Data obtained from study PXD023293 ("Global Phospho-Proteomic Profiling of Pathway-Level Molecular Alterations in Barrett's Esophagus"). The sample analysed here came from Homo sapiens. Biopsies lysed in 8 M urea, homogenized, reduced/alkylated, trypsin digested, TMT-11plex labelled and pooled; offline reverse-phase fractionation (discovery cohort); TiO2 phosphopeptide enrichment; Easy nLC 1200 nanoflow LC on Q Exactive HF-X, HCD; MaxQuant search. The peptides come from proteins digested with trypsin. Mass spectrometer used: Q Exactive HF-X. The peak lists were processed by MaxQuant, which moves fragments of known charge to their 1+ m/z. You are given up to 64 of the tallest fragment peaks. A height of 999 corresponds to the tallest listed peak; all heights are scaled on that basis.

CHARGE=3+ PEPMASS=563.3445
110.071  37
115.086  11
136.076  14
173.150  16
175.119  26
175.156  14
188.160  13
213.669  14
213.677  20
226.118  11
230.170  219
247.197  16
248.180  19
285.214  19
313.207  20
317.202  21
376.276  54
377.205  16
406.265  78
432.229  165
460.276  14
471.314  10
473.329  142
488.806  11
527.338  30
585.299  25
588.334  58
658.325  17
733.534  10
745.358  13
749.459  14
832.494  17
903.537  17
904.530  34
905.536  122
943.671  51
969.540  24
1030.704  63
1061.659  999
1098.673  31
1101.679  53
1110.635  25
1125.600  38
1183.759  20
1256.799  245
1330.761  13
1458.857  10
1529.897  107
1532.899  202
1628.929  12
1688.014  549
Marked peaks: y1 +K(+229.16) = 376.28, y2 +K(+229.16) = 733.53, y4 +PI = 943.67, y5 +S = 1030.70, y7 +PE = 1256.80, b1 +(+229.16)-S = 317.20, b2 +D = 432.23, b4 +PE = 658.33, b5 +S = 745.36, prec = 1688.01, tag ion = 230.17
Candidate sequences:
* (+229.16)-SDPESPIK(+229.16)K(+229.16)	99%
Theoretical neutral mass: 1687.0125 Da; Mass error: -0.5 ppm; Bonds covered: 6 of 8; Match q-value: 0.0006; Protein's organism: Homo sapiens; Precursor neutral mass: 1687.012 Da; Order not fixed by the main ion series: P3-E4, P6-I7